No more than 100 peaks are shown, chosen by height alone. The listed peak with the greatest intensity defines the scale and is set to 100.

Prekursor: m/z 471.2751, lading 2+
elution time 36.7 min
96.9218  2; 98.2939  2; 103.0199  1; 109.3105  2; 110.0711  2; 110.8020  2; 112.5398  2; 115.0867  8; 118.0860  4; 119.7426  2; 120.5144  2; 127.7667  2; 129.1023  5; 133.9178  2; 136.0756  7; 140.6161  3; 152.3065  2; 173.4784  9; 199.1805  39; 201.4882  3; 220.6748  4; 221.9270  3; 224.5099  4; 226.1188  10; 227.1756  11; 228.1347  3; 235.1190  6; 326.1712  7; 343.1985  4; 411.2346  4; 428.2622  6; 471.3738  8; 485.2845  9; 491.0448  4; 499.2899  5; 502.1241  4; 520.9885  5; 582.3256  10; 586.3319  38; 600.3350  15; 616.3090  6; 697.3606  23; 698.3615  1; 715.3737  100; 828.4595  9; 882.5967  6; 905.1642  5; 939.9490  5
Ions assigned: 118.0860 (y1 +V), 428.2622 (y4 +PRG), 485.2845 (y5 +G), 586.3319 (y6 +T), 715.3737 (y7 +E), 828.4595 (y8 +I), 227.1756 (b2 +LI), 411.2346 (y4-NH3), 697.3606 (y7-H2O), 199.1805 (a2), 698.3615 (y7-H2O iso1)
Candidate: LIETGPRGV - 99%
Modified residues: none | Chemical formula: C41H72N12O13 | Calculated monoisotopic mass: 940.5342 Da | Precursor error: +1.6 ppm | Explained intensity: 59% | Backbone bonds with an ion: 6 of 8 | From protein: Tensin-1 (TNS1, Q9HBL0) | Order not shown by the fragments: P6-G8

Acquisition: The sample was prepared from Homo sapiens. Sample details: run type: fraction series; strain: SK-N-MC expressing HLA-A*02:01; material: cells; health: Ewing sarcoma; treatment: untreated; extract: HLA class I peptides (bb7.2 immunoprecipitation); fraction: 2. Peptides analyzed as is, no protease digest. Recorded on Orbitrap Fusion.